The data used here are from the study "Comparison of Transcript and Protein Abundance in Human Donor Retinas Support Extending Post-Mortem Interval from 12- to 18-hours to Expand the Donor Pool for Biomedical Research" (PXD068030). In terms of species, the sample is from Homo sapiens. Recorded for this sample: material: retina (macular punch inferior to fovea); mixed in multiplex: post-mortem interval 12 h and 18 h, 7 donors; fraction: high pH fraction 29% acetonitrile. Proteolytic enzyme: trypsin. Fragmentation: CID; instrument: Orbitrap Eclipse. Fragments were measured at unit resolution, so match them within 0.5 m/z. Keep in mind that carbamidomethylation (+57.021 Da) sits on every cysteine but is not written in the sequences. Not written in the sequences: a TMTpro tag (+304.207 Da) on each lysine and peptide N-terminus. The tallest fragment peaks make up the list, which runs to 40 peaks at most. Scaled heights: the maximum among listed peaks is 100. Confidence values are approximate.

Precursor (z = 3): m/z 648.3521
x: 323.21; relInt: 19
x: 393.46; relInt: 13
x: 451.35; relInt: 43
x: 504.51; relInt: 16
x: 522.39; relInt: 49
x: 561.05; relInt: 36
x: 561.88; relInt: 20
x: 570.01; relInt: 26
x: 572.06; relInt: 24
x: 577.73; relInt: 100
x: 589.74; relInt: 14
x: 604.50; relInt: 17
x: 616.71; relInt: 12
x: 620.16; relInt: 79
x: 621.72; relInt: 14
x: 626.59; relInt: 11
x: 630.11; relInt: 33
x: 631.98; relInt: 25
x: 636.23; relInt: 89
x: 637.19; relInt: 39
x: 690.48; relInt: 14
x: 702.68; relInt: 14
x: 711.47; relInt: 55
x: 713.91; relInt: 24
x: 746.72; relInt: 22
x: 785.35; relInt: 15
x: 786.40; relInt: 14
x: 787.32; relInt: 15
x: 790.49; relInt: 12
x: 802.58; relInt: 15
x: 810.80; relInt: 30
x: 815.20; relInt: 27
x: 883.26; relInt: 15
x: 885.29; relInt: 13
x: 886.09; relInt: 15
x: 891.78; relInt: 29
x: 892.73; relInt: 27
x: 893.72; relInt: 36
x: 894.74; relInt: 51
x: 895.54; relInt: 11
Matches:
1) PDLSAHNNHMAK (prob. 45%)
2) anything else (prob. 55%)
Measured neutral mass: 1942.034 Da
Labelled peaks:
451.35: y1
522.39: y2
790.49: y4
713.91: y10++
577.73: b8++
711.47: b10++